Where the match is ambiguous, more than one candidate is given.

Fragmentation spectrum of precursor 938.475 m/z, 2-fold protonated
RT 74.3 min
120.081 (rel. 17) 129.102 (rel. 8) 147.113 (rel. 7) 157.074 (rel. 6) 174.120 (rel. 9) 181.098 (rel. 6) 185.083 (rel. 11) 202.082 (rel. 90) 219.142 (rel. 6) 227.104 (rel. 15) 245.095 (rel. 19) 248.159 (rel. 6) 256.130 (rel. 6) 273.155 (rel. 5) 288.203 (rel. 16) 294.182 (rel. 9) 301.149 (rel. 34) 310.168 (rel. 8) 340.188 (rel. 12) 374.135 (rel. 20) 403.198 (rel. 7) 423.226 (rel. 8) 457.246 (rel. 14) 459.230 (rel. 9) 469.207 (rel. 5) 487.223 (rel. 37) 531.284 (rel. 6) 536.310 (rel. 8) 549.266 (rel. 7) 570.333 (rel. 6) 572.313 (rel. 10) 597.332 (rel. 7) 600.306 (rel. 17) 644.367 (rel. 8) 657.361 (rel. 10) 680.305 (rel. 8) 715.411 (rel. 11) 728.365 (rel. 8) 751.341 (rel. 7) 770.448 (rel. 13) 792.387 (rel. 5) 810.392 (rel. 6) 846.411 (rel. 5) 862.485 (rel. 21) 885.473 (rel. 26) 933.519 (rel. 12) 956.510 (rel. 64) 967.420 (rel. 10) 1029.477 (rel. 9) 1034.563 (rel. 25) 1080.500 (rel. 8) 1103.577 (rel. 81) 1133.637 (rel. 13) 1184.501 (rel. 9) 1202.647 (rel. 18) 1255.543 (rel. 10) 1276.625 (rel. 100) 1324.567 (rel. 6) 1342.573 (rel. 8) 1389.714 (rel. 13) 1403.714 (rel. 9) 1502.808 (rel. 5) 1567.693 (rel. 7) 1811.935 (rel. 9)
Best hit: M[Oxidation]PELIPVLSEAMWDTK - 0.70; else MP[Oxidation]ELIPVLSEAMWDTK - 0.20
The fragments leave the site open.
Fragment matches (best match): 147.113 = y1 +K, 248.159 = y2 +T, 549.266 = y4 +WD, 680.305 = y5 +M, 751.341 = y6 +A, 967.420 = y8 +SE, 1080.500 = y9 +L, 1276.625 = y11 +PV, 1389.714 = y12 +I, 1502.808 = y13 +L, 245.095 = b2 +M[Oxidation]P, 374.135 = b3 +E, 487.223 = b4 +L, 600.306 = b5 +I, 129.102 = y1-H2O, 181.098 = b2-CH4SO, 423.226 = b4-CH4SO, 469.207 = b4-H2O, 536.310 = b5-CH4SO, 459.230 = a4, 572.313 = a5, 340.188 = internal-PEL

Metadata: Digestion protease: trypsin.